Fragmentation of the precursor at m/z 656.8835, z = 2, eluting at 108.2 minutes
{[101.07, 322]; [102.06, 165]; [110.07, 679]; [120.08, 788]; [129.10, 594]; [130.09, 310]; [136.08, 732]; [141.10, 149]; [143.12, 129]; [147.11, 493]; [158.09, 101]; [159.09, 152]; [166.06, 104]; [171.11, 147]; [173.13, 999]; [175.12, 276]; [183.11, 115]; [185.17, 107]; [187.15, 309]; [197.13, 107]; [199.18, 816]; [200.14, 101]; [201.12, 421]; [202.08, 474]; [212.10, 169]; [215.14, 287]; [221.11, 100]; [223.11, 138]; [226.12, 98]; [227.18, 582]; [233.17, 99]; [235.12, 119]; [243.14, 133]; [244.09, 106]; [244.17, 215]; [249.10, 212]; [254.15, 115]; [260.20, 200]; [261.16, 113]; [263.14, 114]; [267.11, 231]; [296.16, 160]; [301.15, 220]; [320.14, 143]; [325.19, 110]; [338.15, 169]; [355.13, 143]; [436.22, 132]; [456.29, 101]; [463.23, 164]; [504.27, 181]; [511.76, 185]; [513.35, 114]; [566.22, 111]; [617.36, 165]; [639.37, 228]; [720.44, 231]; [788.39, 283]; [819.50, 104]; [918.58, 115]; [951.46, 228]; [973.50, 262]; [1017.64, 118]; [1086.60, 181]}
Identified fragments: 129.10 [y1-H2O+] | 130.09 [y1-NH3+] | 136.08 [imm Y] | 147.11 [y1+] | 199.18 [a2+] | 227.18 [b2+] | 456.29 [y4-NH3+] | 973.50 [y8+] | 1086.60 [y9+]
Peptide candidates: {"LLISSYYNIVK": 0.90}
Modified residues: none; Molecular formula: C63H101N13O17; Matched intensity: 26%; From protein: Vacuolar protein sorting-associated protein 1 (VPS1, A0A1D8PN45); Position in protein: 612-622; Taxon: Candida albicans

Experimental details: Taxonomy: Candida albicans. Sample conditions: material: isolated mitochondria; extract: FASP trypsin digest. Protease used: trypsin. Setup: LTQ Orbitrap Elite, HCD.